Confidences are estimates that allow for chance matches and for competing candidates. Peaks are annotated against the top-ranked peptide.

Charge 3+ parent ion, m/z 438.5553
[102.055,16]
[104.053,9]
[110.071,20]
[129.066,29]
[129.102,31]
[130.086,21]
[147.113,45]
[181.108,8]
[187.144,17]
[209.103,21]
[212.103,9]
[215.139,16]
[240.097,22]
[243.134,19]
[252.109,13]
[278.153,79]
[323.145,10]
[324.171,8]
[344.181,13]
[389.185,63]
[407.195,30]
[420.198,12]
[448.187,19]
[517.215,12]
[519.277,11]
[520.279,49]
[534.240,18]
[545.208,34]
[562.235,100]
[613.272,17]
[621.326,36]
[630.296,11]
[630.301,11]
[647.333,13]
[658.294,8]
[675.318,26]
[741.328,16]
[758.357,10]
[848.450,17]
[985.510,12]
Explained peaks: y1 147.11 | y2 278.15 | y3 407.20 | y4 520.28 | y5 621.33 | y7 848.45 | y8 985.51 | y1-H2O 129.10 | y1-NH3 130.09 | y3-H2O 389.19 | b2-H2O 240.10 | b5-H2O 562.24 | b6-H2O 675.32 | a1 102.06 | int(AH-CO) 181.11 | int(LT-CO) 187.14 | int(AH) 209.10 | int(LT) 215.14 | int(IE) 243.13 | int(HN) 252.11 | int(AHN) 323.15 | int(TIE) 344.18 | immonium M 104.05 | immonium H 110.07
Assignment: EQAHNLTIEMK
Match confidence: 99%
Mods: none
Calculated monoisotopic mass: 1312.6445 Da
Mass error: -0.4 ppm
Bonds covered: 7 of 10
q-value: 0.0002
Residues the ladder does not order: E1-A3, N5-L6

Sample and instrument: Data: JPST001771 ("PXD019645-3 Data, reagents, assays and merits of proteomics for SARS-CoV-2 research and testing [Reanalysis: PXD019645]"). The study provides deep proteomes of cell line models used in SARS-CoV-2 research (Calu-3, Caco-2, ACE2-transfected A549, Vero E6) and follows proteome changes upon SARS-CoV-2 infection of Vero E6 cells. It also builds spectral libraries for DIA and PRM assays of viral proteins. Sample conditions: material: cells. Proteolysis: trypsin. Analysis was carried out on Orbitrap Fusion Lumos.